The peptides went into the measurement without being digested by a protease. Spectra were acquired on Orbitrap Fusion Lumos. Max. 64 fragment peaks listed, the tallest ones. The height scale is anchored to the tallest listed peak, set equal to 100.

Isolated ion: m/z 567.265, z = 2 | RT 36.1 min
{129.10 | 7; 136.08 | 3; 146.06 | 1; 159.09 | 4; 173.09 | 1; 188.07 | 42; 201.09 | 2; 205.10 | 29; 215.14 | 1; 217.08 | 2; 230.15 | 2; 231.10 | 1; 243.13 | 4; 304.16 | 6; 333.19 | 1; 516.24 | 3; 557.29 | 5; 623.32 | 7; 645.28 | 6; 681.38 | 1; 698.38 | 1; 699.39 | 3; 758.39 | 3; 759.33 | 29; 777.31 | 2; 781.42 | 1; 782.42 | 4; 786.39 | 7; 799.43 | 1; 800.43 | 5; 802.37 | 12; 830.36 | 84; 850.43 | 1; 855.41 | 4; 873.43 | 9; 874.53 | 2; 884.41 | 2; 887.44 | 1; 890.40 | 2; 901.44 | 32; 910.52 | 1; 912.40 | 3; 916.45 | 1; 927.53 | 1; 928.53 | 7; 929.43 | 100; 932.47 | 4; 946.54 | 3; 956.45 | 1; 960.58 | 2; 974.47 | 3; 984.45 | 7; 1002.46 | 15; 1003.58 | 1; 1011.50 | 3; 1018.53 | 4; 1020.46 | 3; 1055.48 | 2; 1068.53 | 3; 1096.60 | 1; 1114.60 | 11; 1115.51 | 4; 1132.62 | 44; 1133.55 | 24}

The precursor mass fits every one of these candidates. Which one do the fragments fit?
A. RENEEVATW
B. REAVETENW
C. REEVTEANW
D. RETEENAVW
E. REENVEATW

Answer D: RETEENAVW. Matched b and y ions: 2 for A, 2 for B, 2 for C, 7 for D and 2 for E.

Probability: 99%
Assigned peaks: y1 at 205.10, y2 at 304.16, b4 at 516.24, b5 at 645.28, b6 at 759.33, b7 at 830.36, b8 at 929.43, b8-17 at 912.40, a7 at 802.37, a8 at 901.44, internal-ET at 231.10, imm(W) at 159.09